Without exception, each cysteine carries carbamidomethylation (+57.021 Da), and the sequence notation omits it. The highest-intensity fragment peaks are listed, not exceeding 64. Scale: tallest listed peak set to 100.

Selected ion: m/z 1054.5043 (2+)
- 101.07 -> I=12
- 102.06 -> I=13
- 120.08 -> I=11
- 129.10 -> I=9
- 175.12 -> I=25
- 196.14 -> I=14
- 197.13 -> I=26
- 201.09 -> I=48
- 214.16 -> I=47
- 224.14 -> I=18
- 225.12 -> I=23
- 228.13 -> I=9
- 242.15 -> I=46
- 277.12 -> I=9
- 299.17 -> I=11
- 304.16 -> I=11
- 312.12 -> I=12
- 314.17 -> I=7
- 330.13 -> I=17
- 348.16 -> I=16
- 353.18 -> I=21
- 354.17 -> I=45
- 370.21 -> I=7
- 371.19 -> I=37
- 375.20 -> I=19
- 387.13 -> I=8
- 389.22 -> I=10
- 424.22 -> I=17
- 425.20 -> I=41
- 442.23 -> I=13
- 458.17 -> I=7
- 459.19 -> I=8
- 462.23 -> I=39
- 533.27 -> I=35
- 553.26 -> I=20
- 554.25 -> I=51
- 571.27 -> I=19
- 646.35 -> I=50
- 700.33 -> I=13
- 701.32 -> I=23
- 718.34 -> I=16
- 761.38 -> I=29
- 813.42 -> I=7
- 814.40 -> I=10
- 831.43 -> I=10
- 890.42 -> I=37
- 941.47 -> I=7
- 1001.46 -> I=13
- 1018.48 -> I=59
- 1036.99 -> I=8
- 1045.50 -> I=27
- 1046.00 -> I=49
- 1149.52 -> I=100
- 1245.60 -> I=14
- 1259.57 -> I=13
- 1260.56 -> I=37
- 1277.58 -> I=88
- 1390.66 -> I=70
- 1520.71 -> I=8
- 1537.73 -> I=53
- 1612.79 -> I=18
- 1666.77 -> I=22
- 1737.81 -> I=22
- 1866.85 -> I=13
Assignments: 175.12 is y1 +R | 304.16 is y2 +E | 375.20 is y3 +A | 462.23 is y4 +S | 533.27 is y5 +A | 646.35 is y6 +L | 761.38 is y7 +D | 890.42 is y8 +E | 1018.48 is y9 +Q | 1149.52 is y10 +M | 1277.58 is y11 +Q | 1390.66 is y12 +L | 1537.73 is y13 +F | 1666.77 is y14 +E | 1737.81 is y15 +A | 1866.85 is y16 +E | 242.15 is b2 +QL | 371.19 is b3 +E | 442.23 is b4 +A | 571.27 is b5 +E | 718.34 is b6 +F | 831.43 is b7 +L | 1001.46 is y9-NH3 | 1259.57 is y11-H2O | 1260.56 is y11-NH3 | 1520.71 is y13-NH3 | 224.14 is b2-H2O | 225.12 is b2-NH3 | 353.18 is b3-H2O | 354.17 is b3-NH3 | 424.22 is b4-H2O | 425.20 is b4-NH3 | 553.26 is b5-H2O | 554.25 is b5-NH3 | 700.33 is b6-H2O | 701.32 is b6-NH3 | 813.42 is b7-H2O | 814.40 is b7-NH3 | 941.47 is b8-H2O | 101.07 is a1 | 214.16 is a2 | 1045.50 is p-H2O++ | 1046.00 is p-NH3++ | 201.09 is EA internal | 277.12 is EF internal | 312.12 is EAE-H2O internal | 314.17 is LEA internal | 330.13 is EAE internal | 348.16 is AEF internal | 389.22 is FLQ internal | 102.06 is Imm-E | 120.08 is Imm-F
Assignment: QLEAEFLQMQEDLASAER (99%)
Modified residues: none; Formula: C89H142N24O33S; Calculated monoisotopic mass: 2106.9892 Da; Bond coverage: 16 of 17; Neutral mass: 2106.994 Da; Order taken from the database: Q1-L2

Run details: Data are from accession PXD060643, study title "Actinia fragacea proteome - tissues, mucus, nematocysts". The sample was sourced from Actinia fragacea. Experimental condition: extract: SDT buffer protein extract, trypsin digest. Peptides were produced with trypsin as the protease. Instrument: Q Exactive HF, HCD.